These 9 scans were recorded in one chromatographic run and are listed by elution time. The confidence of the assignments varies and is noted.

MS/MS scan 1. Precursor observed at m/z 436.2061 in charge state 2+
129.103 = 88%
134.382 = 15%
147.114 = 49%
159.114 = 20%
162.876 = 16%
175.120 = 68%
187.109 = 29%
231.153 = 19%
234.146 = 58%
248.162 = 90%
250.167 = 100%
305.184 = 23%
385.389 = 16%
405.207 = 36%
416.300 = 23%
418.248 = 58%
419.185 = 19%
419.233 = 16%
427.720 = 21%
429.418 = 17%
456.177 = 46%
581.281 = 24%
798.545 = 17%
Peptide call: no reliable match

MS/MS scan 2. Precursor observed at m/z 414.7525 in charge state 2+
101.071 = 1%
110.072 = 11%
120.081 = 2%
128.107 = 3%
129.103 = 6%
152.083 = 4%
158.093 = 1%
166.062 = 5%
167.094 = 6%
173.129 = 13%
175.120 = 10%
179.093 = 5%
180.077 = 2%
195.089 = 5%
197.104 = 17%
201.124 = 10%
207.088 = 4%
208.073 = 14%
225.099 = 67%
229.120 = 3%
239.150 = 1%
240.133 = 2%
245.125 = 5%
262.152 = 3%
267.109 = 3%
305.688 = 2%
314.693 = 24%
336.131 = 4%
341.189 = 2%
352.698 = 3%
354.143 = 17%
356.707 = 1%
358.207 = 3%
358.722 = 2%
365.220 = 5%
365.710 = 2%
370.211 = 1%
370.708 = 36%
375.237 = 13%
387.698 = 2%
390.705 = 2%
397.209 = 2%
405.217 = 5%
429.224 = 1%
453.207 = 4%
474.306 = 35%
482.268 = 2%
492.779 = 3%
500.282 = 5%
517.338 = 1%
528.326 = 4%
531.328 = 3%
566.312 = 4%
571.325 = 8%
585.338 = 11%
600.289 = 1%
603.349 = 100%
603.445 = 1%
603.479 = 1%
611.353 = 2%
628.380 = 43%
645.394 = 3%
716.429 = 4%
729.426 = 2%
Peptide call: none found
Several fragments fit a peptide of similar m/z: SHEVLSR (2+), giving y1 175.120, b2 225.099, y2 262.152, b3 354.143, y3 375.237, b4 453.207, y4 474.306, y5 603.349

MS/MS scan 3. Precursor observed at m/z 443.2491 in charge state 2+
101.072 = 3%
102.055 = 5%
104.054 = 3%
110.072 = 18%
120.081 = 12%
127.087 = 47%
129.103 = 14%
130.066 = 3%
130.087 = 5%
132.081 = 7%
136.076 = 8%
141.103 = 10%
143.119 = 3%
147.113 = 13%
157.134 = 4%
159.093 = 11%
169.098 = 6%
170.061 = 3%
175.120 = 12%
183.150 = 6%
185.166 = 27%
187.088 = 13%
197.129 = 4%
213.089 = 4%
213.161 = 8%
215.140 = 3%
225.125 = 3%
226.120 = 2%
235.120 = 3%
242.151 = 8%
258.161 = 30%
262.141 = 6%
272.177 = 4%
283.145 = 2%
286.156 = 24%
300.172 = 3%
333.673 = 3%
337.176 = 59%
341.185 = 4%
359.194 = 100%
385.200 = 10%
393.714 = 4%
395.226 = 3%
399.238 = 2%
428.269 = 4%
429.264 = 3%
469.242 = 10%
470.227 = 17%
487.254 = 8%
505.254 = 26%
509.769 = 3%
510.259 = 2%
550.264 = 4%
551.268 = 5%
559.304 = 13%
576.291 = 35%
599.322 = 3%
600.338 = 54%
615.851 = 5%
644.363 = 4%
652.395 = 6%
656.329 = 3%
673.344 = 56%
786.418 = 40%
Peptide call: VWLQPDK
Confidence: confident
Mods: none
Fragment assignments: imm. Q 101.072, y1-H2O 129.103, y1-NH3 130.087, y1 147.113, imm. W 159.093, PD internal 213.089, QP internal 226.120, LQ internal 242.151, a2 258.161, y2 262.141, WL-CO internal 272.177, b2 286.156, WL internal 300.172, y3-H2O 341.185, y3 359.194, y6-NH3++ 385.200, y6++ 393.714, b3 399.238, y4-H2O 469.242, y4-NH3 470.227, y4 487.254, y5 600.338, y6 786.418

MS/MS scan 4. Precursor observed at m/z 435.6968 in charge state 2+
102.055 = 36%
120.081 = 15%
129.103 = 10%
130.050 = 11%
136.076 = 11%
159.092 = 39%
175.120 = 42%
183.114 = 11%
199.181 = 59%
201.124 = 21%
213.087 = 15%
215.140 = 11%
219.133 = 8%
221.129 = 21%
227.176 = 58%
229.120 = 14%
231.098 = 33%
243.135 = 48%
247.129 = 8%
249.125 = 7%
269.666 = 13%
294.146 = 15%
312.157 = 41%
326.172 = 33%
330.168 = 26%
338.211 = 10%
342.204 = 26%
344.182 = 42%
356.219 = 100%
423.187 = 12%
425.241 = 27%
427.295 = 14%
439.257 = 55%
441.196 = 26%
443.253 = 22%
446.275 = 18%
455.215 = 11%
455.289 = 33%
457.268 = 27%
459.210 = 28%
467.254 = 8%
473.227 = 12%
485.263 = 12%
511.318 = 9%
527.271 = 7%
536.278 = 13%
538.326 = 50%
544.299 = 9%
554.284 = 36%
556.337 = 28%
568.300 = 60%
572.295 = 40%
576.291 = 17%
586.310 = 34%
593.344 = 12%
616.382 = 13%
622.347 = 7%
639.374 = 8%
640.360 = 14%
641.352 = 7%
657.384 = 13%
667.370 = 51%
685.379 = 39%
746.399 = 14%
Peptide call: no confident match

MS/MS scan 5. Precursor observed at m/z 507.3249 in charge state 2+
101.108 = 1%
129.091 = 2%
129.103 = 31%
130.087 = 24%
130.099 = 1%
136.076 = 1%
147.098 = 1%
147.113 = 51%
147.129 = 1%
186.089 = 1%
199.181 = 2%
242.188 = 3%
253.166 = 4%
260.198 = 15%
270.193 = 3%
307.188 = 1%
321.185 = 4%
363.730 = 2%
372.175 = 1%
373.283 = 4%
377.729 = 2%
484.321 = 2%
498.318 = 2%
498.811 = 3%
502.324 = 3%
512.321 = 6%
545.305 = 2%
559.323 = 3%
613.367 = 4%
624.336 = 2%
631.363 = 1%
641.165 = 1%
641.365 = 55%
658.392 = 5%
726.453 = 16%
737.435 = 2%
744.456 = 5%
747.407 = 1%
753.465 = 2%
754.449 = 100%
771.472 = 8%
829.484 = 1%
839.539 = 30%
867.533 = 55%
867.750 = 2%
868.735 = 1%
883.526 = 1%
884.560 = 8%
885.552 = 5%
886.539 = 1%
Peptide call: IRLEELIK
Confidence: probable
Mods: none
Fragment assignments: imm. K 101.108, y1-H2O 129.103, y1-NH3 130.087, y1 147.113, b2-NH3 253.166, y2 260.198, b2 270.193, b5++ 321.185, LEE internal 372.175, y3 373.283, b6++ 377.729, parent-H2O++ 498.318, parent-NH3++ 498.811, y4 502.324, b4 512.321, a5 613.367, b5-NH3 624.336, y5 631.363, b5 641.365, a6 726.453, y6 744.456, b6 754.449, a7 839.539, b7 867.533, y7-NH3 883.526
Probable second peptide in the scan: KLLLEALGR (2+), giving b2 242.188, y5 545.305, y6 658.392, y7 771.472, y8 884.560

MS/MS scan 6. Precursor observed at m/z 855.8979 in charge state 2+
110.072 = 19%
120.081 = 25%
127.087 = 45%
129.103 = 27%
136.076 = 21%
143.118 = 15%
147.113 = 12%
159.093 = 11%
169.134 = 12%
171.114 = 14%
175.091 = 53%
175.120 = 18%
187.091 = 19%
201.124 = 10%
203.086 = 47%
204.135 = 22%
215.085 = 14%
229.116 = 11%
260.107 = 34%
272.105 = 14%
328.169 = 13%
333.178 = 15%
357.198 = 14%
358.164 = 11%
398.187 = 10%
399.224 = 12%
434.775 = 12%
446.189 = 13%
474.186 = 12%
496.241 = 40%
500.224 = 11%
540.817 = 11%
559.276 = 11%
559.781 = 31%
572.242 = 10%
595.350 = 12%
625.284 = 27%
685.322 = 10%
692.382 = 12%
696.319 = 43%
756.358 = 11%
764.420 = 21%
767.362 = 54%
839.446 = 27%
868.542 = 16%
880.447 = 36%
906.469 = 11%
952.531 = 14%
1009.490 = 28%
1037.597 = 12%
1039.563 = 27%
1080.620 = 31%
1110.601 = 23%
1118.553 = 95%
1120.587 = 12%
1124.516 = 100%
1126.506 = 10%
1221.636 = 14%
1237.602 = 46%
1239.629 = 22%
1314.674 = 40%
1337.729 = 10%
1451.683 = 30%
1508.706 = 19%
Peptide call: unassigned

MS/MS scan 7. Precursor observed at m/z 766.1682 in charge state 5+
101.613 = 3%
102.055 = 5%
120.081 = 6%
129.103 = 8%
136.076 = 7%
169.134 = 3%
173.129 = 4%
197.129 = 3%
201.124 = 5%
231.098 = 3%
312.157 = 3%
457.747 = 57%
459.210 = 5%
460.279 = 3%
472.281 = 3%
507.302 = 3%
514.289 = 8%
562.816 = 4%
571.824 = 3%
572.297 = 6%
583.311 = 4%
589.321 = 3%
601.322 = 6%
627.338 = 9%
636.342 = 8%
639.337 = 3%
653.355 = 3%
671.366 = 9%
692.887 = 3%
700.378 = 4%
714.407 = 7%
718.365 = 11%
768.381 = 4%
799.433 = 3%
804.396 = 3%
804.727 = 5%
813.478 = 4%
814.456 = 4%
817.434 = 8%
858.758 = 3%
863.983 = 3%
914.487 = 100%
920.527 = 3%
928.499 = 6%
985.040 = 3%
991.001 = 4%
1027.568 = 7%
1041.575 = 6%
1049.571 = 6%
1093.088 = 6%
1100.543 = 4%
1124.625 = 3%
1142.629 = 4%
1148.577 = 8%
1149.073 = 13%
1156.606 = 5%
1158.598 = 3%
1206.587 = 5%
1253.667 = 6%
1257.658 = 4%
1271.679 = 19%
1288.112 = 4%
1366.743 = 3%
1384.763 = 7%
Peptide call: no peptide assigned
Several fragments fit a peptide of similar m/z: LSEELVKELTELPVEELAEK (3+), giving b2 201.124, b4 459.210, y4 460.279, y5 589.321, b6 671.366, y6 718.365, y7 817.434, y8 914.487, b8 928.499, y9 1027.568, b9 1041.575, b10 1142.629, y10 1156.606, y11 1257.658, b11 1271.679, b12 1384.763

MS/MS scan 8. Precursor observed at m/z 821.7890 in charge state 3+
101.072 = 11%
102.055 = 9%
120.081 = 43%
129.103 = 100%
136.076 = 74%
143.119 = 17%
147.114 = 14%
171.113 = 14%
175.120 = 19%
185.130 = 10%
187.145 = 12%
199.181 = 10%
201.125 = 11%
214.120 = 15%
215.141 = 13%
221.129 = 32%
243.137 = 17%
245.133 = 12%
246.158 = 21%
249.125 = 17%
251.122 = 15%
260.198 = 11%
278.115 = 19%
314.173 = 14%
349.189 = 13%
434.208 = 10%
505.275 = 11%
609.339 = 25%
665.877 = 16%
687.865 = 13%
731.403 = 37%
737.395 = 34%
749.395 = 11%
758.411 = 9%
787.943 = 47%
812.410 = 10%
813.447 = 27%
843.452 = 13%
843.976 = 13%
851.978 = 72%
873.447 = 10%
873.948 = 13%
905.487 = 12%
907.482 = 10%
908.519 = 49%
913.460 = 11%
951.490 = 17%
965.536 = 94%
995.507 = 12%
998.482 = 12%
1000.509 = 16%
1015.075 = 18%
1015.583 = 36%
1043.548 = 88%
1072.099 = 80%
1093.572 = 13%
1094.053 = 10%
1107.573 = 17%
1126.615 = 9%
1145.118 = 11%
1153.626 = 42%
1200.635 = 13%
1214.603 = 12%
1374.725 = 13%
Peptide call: unknown

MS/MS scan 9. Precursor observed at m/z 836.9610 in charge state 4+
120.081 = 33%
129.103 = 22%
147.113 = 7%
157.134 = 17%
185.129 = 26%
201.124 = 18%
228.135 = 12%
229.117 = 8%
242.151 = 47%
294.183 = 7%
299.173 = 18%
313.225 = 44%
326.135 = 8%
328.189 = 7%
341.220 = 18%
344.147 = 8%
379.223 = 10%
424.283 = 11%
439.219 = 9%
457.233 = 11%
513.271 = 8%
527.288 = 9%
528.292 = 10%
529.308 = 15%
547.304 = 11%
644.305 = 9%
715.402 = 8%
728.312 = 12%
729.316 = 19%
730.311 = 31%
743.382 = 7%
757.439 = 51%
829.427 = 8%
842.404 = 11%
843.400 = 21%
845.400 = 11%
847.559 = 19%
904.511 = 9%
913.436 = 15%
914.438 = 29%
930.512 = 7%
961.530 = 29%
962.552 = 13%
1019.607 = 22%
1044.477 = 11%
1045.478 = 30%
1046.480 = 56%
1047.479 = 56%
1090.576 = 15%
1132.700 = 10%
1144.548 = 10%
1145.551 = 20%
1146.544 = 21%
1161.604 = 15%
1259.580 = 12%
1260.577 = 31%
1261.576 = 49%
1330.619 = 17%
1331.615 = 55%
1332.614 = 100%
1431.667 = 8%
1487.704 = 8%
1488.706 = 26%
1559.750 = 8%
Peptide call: EVDLVLEGEETELDKSVVEVIGDPLVHLIR
Confidence: possible
Fragment assignments: a2 201.124, b2 229.117, b3-H2O 326.135, b3 344.147, y7++ 424.283, b4-H2O 439.219, b4 457.233, y7 847.559, y25+++ 930.512, y9 1019.607, y10 1132.700
Probable second peptide in the scan: MELNGVVIEDTFAEGFPIWVSR (3+), giving y4 547.304, b7 743.382, y6 757.439, y7 904.511, y8 961.530, y9 1090.576

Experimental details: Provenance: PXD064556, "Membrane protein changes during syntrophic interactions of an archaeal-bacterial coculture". The study's record names Nitratidesulfovibrio vulgaris str. Hildenborough and Methanococcus maripaludis S2. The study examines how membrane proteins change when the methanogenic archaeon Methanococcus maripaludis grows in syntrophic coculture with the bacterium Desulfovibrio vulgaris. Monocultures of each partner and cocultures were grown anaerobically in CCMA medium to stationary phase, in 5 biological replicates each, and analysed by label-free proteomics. Sample details: material: whole cells; medium: CCMA medium, anaerobic, 37 °C; time: stationary phase. Cleaved with trypsin. Acquisition: HCD on Orbitrap Exploris 480.